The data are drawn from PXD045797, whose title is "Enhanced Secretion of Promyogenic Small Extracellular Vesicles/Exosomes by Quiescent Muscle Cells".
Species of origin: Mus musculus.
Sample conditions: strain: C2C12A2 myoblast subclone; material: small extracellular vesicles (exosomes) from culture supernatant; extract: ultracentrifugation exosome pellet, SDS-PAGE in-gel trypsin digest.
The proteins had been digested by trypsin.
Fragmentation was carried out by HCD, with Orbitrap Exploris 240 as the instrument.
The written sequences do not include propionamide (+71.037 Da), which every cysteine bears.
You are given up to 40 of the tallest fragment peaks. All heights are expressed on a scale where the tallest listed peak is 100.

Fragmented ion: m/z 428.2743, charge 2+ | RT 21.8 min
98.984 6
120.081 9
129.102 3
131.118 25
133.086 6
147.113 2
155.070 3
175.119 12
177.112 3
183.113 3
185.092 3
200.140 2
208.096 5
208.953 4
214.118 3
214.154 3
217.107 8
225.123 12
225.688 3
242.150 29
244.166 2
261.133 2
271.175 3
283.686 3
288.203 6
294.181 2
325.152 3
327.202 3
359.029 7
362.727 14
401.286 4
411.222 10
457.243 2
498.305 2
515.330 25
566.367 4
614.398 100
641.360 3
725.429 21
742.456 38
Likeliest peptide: IQVNLLR (99%)
PTMs: none; Matched intensity: 65%; Bond coverage: 6 of 6; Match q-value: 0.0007; Order not fixed by the main ion series: none
Explained peaks:
175.119,y1
214.118,internal VN
214.154,a2
225.123,b2-NH3
242.150,b2
271.175,y2-NH3
288.203,y2
327.202,internal VNL
401.286,y3
498.305,y4-NH3
515.330,y4
614.398,y5
725.429,y6-NH3
742.456,y6